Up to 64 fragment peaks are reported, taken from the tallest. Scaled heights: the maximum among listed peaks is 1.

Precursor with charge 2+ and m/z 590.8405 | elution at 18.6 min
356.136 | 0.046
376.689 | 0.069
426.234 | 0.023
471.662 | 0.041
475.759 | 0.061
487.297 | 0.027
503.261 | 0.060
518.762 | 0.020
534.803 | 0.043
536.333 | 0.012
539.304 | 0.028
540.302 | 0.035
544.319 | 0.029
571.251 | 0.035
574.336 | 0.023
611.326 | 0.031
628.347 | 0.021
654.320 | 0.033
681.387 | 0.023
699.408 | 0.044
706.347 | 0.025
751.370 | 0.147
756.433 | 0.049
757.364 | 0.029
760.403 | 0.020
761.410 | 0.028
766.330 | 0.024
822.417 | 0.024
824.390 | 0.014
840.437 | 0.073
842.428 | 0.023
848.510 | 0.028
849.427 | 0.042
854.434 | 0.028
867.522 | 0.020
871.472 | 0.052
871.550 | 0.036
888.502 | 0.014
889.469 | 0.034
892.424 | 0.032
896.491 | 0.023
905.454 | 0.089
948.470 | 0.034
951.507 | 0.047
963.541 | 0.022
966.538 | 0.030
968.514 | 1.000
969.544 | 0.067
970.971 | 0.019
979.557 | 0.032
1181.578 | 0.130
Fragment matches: 699.41 (y6), 756.43 (y7), 871.47 (y8), 968.51 (y9), 848.51 (b8), 963.54 (b9), 854.43 (y8-NH3), 951.51 (y9-NH3), 475.76 (y9-H2O++)
Candidates:
1. IVPDGRLPDAK, confident
Modified residues: none
Monoisotopic mass: 1179.6612 Da
Explained intensity: 45%
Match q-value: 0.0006
Organism: Chlamydomonas reinhardtii
Order not shown by the fragments: I1-V2, R6-P8, A10-K11

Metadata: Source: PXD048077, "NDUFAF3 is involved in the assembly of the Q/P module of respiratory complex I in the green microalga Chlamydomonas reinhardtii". The biological material was derived from Chlamydomonas reinhardtii. The study asks how mitochondrial complex I, including the ferredoxin bridge and carbonic anhydrase domain, is assembled in Chlamydomonas reinhardtii, focusing on the assembly factor NDUFAF3. Mitochondria from a strain with C-terminally 3xFLAG-tagged NDUFAF3 were used for anti-FLAG immunoprecipitations, compared with wild-type mitochondria. Protein G immunoprecipitations with or without TYKY antibodies were also run, and interacting proteins were identified by mass spectrometry. Sample conditions: material: purified mitochondria; extract: immunoprecipitation eluate. The protease here was trypsin. Acquired on Q Exactive.